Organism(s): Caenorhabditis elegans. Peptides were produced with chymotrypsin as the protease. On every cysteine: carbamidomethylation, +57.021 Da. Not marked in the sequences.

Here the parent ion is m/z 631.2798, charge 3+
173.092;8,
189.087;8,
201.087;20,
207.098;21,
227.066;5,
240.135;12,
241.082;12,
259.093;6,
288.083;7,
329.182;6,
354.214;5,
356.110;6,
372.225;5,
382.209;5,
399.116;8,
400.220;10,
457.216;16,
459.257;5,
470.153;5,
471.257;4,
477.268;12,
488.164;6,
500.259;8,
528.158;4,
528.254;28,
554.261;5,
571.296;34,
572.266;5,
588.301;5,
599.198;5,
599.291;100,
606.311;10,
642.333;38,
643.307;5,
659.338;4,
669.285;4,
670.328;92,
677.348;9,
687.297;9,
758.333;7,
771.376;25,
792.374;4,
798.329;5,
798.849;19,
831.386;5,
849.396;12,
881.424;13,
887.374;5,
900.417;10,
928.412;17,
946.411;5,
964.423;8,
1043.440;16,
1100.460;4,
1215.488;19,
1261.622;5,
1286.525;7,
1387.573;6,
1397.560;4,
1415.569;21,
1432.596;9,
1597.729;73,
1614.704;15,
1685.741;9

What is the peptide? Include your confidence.
1. GRGGEAAAEEDGDAEKAATS | 0.99

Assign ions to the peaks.
b7 (599.291), b8 (670.328), a8 (642.333), a7 (571.296), b6 (528.254), b15 (1415.569), y2 (207.098), int. EA (201.087), b13 (1215.488), b17-H2O^2 (798.849), b10 (928.412), b5 (457.216), b11 (1043.440), b17 (1614.704), int. EE-H2O (241.082), y5 (477.268), y9 (849.396), a10 (900.417), y6 (606.311), int. AEKA (400.220), b18 (1685.741), y7 (677.348), y10 (964.423), y2-H2O (189.087), a6 (500.259), int. AT (173.092), b14 (1286.525), int. DGD (288.083), a15 (1387.573), int. AEK (329.182), int. EE (259.093), y5-H2O (459.257), y6-H2O (588.301), y9-H2O (831.386), int. KAAT (372.225), y10-H2O (946.411), b12 (1100.460), y7-H2O (659.338), b15-H2O (1397.560), y8 (792.374)

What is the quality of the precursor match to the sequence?
Error in ppm: -0.8 (calculated m/z 631.2803).